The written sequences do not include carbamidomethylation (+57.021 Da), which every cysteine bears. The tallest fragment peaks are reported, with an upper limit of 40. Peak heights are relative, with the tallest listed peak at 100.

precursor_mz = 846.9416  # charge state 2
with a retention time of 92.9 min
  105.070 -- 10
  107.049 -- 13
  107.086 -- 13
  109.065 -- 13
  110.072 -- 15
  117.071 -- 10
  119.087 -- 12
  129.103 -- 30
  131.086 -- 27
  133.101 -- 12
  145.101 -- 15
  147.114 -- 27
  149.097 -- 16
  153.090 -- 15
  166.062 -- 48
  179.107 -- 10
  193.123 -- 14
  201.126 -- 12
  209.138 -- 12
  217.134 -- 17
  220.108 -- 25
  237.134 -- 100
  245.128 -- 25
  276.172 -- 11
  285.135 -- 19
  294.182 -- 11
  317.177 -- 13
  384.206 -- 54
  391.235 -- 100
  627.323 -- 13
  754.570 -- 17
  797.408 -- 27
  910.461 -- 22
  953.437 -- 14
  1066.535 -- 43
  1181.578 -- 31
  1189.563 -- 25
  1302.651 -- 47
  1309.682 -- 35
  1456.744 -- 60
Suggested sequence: VHFKDGVYENIPFK
Estimated confidence: firm, 99%
Theoretical neutral mass: 1691.8671 Da; Precursor error: +0.9 ppm; Explained intensity: 66%; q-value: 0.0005
Interpreted peaks:
* 147.114 = y1 +K
* 294.182 = y2 +F
* 391.235 = y3 +P
* 910.461 = y7
* 1181.578 = y10 +DGV
* 1309.682 = y11 +K
* 1456.744 = y12 +F
* 797.408 = y13^2 +H
* 237.134 = b2 +VH
* 384.206 = b3 +F
* 627.323 = b5 +KD
* 1189.563 = b10
* 1302.651 = b11 +I
* 129.103 = y1-H2O
* 276.172 = y2-H2O
* 209.138 = a2
* 217.134 = int(PF-CO)
* 245.128 = int(PF)
* 285.135 = int(HF)
* 110.072 = immonium H

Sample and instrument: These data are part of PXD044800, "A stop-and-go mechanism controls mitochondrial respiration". Sample origin: Saccharomyces cerevisiae. The sample: material: mitochondria. Enzyme used for proteolysis: trypsin. What were the spectra measured on? Orbitrap Exploris 480.